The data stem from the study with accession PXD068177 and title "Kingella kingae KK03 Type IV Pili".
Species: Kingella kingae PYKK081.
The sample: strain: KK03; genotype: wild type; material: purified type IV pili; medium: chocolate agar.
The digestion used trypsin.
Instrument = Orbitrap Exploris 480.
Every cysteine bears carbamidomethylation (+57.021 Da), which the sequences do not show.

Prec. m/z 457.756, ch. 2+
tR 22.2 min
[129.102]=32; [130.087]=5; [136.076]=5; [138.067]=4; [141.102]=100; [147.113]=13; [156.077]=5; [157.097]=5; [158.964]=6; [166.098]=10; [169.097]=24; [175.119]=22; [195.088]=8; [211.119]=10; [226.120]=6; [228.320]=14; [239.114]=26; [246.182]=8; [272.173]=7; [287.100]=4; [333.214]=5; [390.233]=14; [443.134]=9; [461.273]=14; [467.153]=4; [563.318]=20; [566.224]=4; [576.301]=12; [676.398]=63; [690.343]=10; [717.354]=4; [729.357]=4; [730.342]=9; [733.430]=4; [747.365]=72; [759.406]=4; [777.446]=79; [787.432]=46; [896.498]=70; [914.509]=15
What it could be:
* HTLSSTIR, very high
PTMs: none
Molecular formula: C38H67N13O13
Monoisotopic mass: 913.4981 Da
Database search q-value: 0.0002
From protein: Phospholipase A1 (NCTC10529_01206, A0AAX2J3H7)
Labelled peaks:
- 175.12: y1
- 211.12: a2
- 239.11: b2
- 563.32: y5
- 676.40: y6
- 777.45: y7
- 914.51: prec